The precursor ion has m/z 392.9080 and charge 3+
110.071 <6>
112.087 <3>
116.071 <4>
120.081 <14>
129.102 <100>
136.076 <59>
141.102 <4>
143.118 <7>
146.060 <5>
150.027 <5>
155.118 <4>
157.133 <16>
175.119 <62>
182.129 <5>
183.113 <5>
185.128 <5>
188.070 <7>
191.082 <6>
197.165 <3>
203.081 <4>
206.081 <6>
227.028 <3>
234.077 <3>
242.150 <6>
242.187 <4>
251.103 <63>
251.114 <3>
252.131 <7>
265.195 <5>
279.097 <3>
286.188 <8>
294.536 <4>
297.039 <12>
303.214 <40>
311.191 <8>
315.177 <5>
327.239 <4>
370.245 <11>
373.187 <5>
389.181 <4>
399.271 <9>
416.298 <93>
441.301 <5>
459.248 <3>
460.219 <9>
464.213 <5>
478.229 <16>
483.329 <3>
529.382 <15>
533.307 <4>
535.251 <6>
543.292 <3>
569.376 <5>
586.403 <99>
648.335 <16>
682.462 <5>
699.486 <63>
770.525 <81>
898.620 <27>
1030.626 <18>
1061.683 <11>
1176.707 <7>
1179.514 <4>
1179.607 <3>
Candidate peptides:
1. DYKALGILKR - near certain
PTMs: none
Calculated monoisotopic mass: 1175.7026 Da
Precursor error: -0.4 ppm
Explained intensity: 72%
Backbone bonds with an ion: 9 of 9
From protein: ATP-dependent DNA helicase Q1 (RECQL, P46063)
Measured neutral mass: 1175.702 Da
Stretches of unproven order: none
Peak identities:
* 112.087 = Imm-R-NH3
* 136.076 = Imm-Y
* 157.133 = AL-CO internal
* 175.119 = y1
* 185.128 = AL internal
* 242.150 = ALG internal
* 242.187 = LK internal
* 251.103 = a2
* 265.195 = y4++
* 279.097 = b2
* 286.188 = y2-NH3
* 303.214 = y2
* 370.245 = KALG internal
* 389.181 = b3-H2O
* 399.271 = y3-NH3
* 416.298 = y3
* 441.301 = y8-NH3++
* 460.219 = b4-H2O
* 478.229 = b4
* 529.382 = y4
* 569.376 = y5-NH3
* 586.403 = y5
* 648.335 = b6
* 682.462 = y6-NH3
* 699.486 = y6
* 770.525 = y7
* 898.620 = y8
* 1061.683 = y9
* 1176.707 = parent

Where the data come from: The origin of the sample is Homo sapiens. Sample conditions: material: lung tumor tissue; clinical group: non-small cell lung carcinoma; extract: MHC class I immunoprecipitation (W6/32), eluted peptides. Peptides analyzed as is, no protease digest. Run on orbitrap.